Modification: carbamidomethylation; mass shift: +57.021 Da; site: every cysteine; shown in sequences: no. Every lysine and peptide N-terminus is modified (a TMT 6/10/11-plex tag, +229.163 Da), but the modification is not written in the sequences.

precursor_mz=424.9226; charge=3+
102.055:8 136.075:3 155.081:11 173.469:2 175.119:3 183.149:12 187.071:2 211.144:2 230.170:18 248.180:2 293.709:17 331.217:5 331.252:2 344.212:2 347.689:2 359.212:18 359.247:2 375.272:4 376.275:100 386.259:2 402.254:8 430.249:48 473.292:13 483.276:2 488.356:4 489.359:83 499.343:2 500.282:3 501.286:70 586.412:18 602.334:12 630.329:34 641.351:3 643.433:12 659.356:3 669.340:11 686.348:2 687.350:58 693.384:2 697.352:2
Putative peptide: EAAEGPLK
Match confidence: firm
Could also be: none close
Molecular formula: C51[13C]8H99N11[15N]2O17
Matched intensity: 93%
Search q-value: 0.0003
Protein match: Glyceraldehyde-3-phosphate dehydrogenase (CTHT_0004880, G0RXZ8)
Residues: 263-270
Taxon: Chaetomium thermophilum
Order not shown by the fragments: none
Fragment ions: 376.28 [y1 +K], 489.36 [y2 +L], 586.41 [y3 +P], 293.71 [y3++], 643.43 [y4 +G], 359.21 [b1 +E], 430.25 [b2 +A], 501.29 [b3 +A], 630.33 [b4 +E], 687.35 [b5 +G], 359.25 [y1-NH3], 483.28 [b3-H2O], 669.34 [b5-H2O], 331.22 [a1], 402.25 [a2], 473.29 [a3], 602.33 [a4], 659.36 [a5], 155.08 [int. GP], 183.15 [int. PL-CO], 187.07 [int. EG], 211.14 [int. PL], 102.06 [Imm-E], 230.17 [whole tag]

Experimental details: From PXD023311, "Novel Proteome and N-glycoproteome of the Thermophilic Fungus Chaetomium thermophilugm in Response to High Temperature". The biological material was derived from Thermochaetoides thermophila. Recorded for this sample: strain: CGMCC 3.17990; material: mycelium; medium: CCM medium; time: 3 days growth; temperature: 30, 50 and 55 °C mixed in one TMT set; fraction: 7. The proteins were cleaved with trypsin. Note that the data were acquired on Q Exactive Plus with HCD fragmentation.